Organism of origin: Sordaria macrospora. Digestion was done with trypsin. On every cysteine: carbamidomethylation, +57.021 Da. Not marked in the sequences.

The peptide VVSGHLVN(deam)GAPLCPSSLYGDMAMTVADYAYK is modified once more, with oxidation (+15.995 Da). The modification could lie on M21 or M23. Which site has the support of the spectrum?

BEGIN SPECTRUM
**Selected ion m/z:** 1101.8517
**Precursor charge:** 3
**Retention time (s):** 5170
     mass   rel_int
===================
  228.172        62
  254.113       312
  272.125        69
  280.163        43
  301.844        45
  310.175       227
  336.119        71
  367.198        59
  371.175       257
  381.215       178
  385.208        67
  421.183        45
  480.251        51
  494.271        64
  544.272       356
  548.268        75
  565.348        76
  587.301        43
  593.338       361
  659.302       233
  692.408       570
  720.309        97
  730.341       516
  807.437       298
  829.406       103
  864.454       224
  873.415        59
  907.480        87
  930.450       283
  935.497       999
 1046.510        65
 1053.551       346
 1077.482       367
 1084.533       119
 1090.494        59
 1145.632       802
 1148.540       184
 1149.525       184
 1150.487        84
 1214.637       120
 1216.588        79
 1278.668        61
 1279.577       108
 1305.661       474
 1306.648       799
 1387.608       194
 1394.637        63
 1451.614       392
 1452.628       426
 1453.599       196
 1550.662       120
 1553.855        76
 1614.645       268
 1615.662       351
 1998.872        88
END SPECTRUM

VVSGHLVN(deam)GAPLCPSSLYGDMAM(ox)TVADYAYK, with M23 as the site. The ions y9 at 1077.482 and y10 at 1148.540 fit M23 and not M21.

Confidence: 0.98
Assignments: 272.125 internal-VN(deam)G, 310.175 y2, 336.119 internal-YGD, 371.175 internal-PLC, 381.215 y3, 385.208 internal-LVN(deam)G, 480.251 b5, 544.272 y4, 548.268 internal-PSSLY, 565.348 a6, 593.338 b6, 659.302 y5, 692.408 b7, 730.341 y6, 807.437 b8, 829.406 y7, 864.454 b9, 930.450 y8, 935.497 b10, 1077.482 y9, 1084.533 y10-CH4SO, 1145.632 b12, 1148.540 y10, 1279.577 y11, 1305.661 b13, 1387.608 y13-CH4SO, 1451.614 y13, 1452.628 y13 isotope, 1998.872 y18